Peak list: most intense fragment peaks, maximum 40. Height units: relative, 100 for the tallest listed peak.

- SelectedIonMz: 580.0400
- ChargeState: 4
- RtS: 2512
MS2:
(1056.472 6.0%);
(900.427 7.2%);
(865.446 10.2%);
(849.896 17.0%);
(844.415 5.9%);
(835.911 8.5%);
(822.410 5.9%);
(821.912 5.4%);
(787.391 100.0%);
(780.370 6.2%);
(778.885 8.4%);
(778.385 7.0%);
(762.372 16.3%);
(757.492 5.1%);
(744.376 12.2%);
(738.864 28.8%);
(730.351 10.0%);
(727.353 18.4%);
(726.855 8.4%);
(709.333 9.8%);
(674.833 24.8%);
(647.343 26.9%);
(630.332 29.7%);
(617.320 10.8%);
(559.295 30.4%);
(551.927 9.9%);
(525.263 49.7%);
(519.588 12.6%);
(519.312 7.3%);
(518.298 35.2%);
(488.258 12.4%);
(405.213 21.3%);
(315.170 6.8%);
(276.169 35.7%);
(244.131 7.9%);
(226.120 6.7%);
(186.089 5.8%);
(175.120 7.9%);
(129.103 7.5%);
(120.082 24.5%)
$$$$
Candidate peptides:
1. KDMLAANPQDRPDAFELETR, confident
Molecular formula: C98H157N29O34S
Explained intensity: 88%
Protein match: Serine/threonine-protein kinase 35 (STK35, Q8TDR2)
Residues whose order the peaks leave open: M3-L4, R11-D13
Matched peaks:
120.082 → F immonium
175.120 → y1+
186.089 → int(AN)
226.120 → b2-H2O+
244.131 → b2+
276.169 → y2+
315.170 → y5-H2O++
405.213 → y3+
488.258 → b4+
518.298 → y4+
525.263 → y13+++
559.295 → b5+
617.320 → y10++
630.332 → b6+
647.343 → y5+
674.833 → y11++
709.333 → int(PQDRPD)
726.855 → b13++
727.353 → b7-NH3+
730.351 → y19+++
738.864 → y12++
744.376 → b7+
762.372 → b14++
778.385 → y13-H2O++
778.885 → y13-NH3++
787.391 → y13++
835.911 → b15++
844.415 → y14++
865.446 → y7+
900.427 → b16++

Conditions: This one is from Homo sapiens. Fragmentation used: HCD.